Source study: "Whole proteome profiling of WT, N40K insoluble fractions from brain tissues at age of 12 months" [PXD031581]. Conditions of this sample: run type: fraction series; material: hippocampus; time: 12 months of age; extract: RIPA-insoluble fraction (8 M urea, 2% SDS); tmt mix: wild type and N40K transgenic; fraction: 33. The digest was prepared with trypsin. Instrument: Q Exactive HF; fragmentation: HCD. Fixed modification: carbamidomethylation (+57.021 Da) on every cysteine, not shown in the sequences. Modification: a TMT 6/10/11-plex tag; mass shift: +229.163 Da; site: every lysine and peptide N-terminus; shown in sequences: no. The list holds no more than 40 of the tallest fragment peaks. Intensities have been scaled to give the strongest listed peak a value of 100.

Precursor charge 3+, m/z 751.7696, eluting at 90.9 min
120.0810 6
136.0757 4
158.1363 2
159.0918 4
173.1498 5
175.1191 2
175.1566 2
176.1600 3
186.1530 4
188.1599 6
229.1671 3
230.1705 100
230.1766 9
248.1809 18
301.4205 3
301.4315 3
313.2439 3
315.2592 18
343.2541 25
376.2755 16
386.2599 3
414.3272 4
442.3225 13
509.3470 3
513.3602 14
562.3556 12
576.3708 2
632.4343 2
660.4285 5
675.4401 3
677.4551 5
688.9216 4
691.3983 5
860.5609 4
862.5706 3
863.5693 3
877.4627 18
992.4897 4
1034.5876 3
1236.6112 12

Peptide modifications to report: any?
No, there is none to report.

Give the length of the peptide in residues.
13 amino acid residues.

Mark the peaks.
y1 at 376.2755 | y2 at 562.3556 | y3 at 691.3983 | y5 at 877.4627 | y6 at 992.4897 | y8 at 1236.6112 | b1 at 343.2541 | b2 at 442.3225 | b3 at 513.3602 | b4 at 660.4285 | b5++ at 509.3470 | b8++ at 688.9216 | a1 at 315.2592 | a2 at 414.3272 | a4 at 632.4343 | internal AFK at 576.3708 | internal VAFK at 675.4401 | Imm-F at 120.0810 | Imm-W at 159.0918 | cleaved tag at 230.1705

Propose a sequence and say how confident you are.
{"IVAFKPFDGEEWK": "99%"}

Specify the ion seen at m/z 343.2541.
The ion b1 accounts for m/z 343.2541: the first residue (I), charge 1+.

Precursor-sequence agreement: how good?
The deviation from the calculated m/z of 751.7677 is +2.5 ppm.